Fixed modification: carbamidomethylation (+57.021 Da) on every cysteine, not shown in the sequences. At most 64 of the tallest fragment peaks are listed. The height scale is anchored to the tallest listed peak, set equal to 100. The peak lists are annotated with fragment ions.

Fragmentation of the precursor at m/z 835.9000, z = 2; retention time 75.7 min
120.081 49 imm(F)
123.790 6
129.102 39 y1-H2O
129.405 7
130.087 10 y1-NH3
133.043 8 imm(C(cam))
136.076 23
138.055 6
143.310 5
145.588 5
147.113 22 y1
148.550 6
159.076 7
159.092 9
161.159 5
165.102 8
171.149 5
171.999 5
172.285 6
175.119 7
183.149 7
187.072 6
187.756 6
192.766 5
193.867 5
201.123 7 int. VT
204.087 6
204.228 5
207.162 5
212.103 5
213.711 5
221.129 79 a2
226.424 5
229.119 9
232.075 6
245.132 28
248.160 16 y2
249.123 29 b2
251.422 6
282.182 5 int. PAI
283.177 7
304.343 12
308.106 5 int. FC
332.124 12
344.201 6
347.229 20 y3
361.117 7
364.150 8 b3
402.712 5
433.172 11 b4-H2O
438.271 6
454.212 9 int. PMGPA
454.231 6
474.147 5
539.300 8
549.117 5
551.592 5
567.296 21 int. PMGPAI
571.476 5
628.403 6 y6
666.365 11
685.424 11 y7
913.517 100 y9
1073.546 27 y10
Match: TFDSFCPMGPAIVTK [near certain]
Formula: C75H115N17O22S2
Calculated mass: 1669.7844 Da
Bonds covered: 9 of 14
Order not shown by the fragments: T1-F2, S4-F5, P7-M8, P10-I12

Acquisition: Protease used: trypsin. The instrument in this experiment was Q Exactive.